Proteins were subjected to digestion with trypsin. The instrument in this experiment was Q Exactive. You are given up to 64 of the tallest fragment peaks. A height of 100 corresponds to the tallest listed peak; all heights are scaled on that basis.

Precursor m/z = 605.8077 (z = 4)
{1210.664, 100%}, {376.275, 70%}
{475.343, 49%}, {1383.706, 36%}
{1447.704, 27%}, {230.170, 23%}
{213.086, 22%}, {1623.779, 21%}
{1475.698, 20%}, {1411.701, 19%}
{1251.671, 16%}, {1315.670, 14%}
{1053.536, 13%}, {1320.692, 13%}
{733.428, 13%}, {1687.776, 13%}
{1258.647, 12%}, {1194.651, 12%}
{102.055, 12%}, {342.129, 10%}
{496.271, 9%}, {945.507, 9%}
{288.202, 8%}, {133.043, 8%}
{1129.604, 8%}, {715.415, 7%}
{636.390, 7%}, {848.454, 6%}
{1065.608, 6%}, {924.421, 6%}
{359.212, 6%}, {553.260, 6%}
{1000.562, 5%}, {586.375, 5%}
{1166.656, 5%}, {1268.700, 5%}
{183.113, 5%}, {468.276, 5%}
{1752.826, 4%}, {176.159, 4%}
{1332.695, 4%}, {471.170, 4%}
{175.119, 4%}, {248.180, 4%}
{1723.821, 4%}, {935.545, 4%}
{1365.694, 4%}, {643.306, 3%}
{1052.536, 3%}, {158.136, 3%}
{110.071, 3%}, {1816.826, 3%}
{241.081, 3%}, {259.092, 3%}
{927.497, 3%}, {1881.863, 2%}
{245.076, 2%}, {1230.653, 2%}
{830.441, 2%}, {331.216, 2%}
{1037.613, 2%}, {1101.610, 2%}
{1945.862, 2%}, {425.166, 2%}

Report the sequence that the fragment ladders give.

Charge 4+ and m/z 605.8077 put the neutral mass of the precursor at 2419.202 Da.

y series, read from the C-terminus, beginning at water plus a proton (19.018):
y1 376.275: +357.257 = K(+229.16)
y2 475.343: +99.068 = V
y4 733.428: +258.085 = tentatively E + E
y5 848.454: +115.026 = D
y6 945.507: +97.053 = P
Last y ion to whole peptide (MH+): 1474.70 = unidentified residues

b-ion ladder, read starting at the N-terminus, from a single proton (1.007):
b1 359.212: +358.205 = E with the terminal +229.16
b2 496.271: +137.059 = H
b3 643.306: +147.035 = M(+15.99)
b4 1000.562: +357.256 = K(+229.16)
b5 1129.604: +129.042 = E
b6 1258.647: +129.043 = E
b7 1315.670: +57.023 = G
b8 1475.698: +160.028 = C(+57.02)
b10 1687.776: +212.078 = a gap consistent with D + P
b11 1816.826: +129.050 = E
b12 1945.862: +129.036 = E
MH+ minus water minus the last b ion: 456.34 = a gap consistent with K(+229.16) + V

(+229.16)-EHM(+15.99)K(+229.16)EEGC(+57.02)PDEEVK(+229.16), calculated mass 2419.197 Da, is the peptide that was matched.

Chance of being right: 99%
Peaks accounted for: imm. E = 102.055, imm. H = 110.071, imm. C(cam) = 133.043, whole tag = 230.170, a1 = 331.216, internal PDE = 342.129, b1 = 359.212, y1 = 376.275, a2 = 468.276, internal PDEE = 471.170, y2 = 475.343, b2 = 496.271, y3-H2O = 586.375, b3 = 643.306, y4-H2O = 715.415, y4 = 733.428, y5-H2O = 830.441, y5 = 848.454, y6-H2O = 927.497, y6 = 945.507, b4 = 1000.562, b5-CH4SO = 1065.608, a5 = 1101.610, b5 = 1129.604, b6-CH4SO = 1194.651, a6 = 1230.653, b7-CH4SO = 1251.671, b6 = 1258.647, b7 = 1315.670, b8-CH4SO = 1411.701, a8 = 1447.704, b8 = 1475.698, b10-CH4SO = 1623.779, b10 = 1687.776, b11-CH4SO = 1752.826, b11 = 1816.826, b12-CH4SO = 1881.863, b12 = 1945.862